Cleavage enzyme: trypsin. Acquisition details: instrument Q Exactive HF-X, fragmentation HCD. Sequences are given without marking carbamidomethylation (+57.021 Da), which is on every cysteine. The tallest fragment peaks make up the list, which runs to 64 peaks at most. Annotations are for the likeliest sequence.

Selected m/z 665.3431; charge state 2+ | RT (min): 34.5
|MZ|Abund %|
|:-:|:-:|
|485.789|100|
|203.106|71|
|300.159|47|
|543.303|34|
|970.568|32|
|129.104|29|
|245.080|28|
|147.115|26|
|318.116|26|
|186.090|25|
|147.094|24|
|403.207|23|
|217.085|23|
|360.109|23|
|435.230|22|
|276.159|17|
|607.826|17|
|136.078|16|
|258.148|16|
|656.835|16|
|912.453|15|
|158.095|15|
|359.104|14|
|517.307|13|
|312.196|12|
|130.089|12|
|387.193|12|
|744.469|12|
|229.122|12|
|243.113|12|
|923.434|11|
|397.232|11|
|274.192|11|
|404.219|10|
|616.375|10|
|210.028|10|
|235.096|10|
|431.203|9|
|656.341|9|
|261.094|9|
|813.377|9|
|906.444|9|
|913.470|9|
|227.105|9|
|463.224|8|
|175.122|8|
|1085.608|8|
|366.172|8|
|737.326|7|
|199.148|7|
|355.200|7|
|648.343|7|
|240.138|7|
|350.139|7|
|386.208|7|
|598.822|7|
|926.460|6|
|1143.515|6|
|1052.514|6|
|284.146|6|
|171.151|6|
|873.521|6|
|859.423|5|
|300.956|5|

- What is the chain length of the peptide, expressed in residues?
  It contains 11 residues.

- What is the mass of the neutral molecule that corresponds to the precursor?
  1328.672 Da, the result of (m/z minus 1.00728) times 2.

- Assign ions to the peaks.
    147.115 y1
  276.159 y2
  404.219 y3
  517.307 y4
  616.375 y5
  744.469 y6
  873.521 y7
  970.568 y8
  485.789 y8++
  1085.608 y9
  543.303 y9++
  607.826 y10++
  245.080 b2
  360.109 b3
  813.377 b7
  926.460 b8
  129.104 y1-H2O
  130.089 y1-NH3
  258.148 y2-H2O
  386.208 y3-H2O
  387.193 y3-NH3
  598.822 y10-H2O++
  217.085 a2
  656.341 precursor-H2O++
  227.105 int(PE)
  355.200 int(PEK)

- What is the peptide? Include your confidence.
  N(deam)EDPEKVIQEK - almost certain, 99%

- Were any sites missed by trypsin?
  1, on the C-terminal side of K6.

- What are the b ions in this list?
  b2, b3, b7 and b8.

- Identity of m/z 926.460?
  m/z 926.460, ion b8, the first 8 residues (NEDPEKVI), charge 1+.

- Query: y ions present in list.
  y1, y2, y3, y4, y5, y6, y7, y8, y9 and y10.